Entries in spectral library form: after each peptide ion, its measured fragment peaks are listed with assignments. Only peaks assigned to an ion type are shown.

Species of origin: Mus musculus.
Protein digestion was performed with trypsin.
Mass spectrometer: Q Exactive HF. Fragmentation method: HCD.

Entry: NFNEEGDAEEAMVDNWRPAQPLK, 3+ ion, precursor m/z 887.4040
  120.081 : 577 [Imm-F]
  129.103 : 295 [y1-H2O]
  130.087 : 150 [y1-NH3]
  147.113 : 422 [y1]
  215.103 : 122 [VD internal]
  234.123 : 1000 [a2]
  244.094 : 298 [NE internal]
  245.093 : 161 [b2-NH3]
  262.119 : 769 [b2]
  357.251 : 469 [y3]
  376.163 : 161 [b3]
  505.203 : 184 [b4]
  653.402 : 182 [y6]
  763.397 : 152 [y13^2+]
  827.925 : 187 [y14^2+]
  892.449 : 207 [y15^2+]
  927.960 : 400 [y16^2+]
  1013.989 : 587 [y18^2+]
  1070.006 : 186 [y19-NH3^2+]
  1078.514 : 440 [y19^2+]
  1109.622 : 231 [y9]
  1134.535 : 162 [y20-NH3^2+]
  1143.039 : 172 [y20^2+]
  1200.050 : 248 [y21^2+]
  1224.657 : 195 [y10]
  1323.732 : 151 [y11]
  1454.759 : 153 [y12]
Posterior probability: 99%

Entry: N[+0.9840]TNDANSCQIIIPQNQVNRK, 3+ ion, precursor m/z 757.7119
  101.071 : 74 [Imm-Q]
  129.102 : 86 [y1-H2O]
  130.086 : 40 [y1-NH3]
  147.112 : 93 [y1]
  189.087 : 84 [a2]
  199.071 : 76 [b2-H2O]
  202.082 : 42 [NS internal]
  217.081 : 111 [b2]
  226.119 : 52 [PQ internal]
  227.175 : 37 [II internal]
  230.077 : 86 [ND internal]
  301.114 : 50 [NDA internal]
  313.114 : 47 [b3-H2O]
  331.125 : 49 [b3]
  428.142 : 40 [b4-H2O]
  432.191 : 66 [SCQI internal]
  446.150 : 63 [b4]
  492.272 : 437 [y8^2+]
  500.164 : 37 [b5-NH3]
  548.814 : 116 [y9^2+]
  605.361 : 40 [y10^2+]
  661.897 : 39 [y11^2+]
  777.428 : 65 [y13^2+]
  820.955 : 95 [y14^2+]
  869.452 : 45 [y7-NH3]
  877.965 : 119 [y15^2+]
  913.489 : 112 [y16^2+]
  932.311 : 49 [b9-NH3]
  949.323 : 56 [b9]
  966.501 : 69 [y8-NH3]
  971.001 : 52 [y17^2+]
  971.504 : 80 [y17^2+ M+1]
  983.538 : 1000 [y8]
  1028.015 : 55 [y18^2+]
  1062.421 : 61 [b10]
  1096.623 : 194 [y9]
  1209.704 : 149 [y10]
Posterior probability: 95%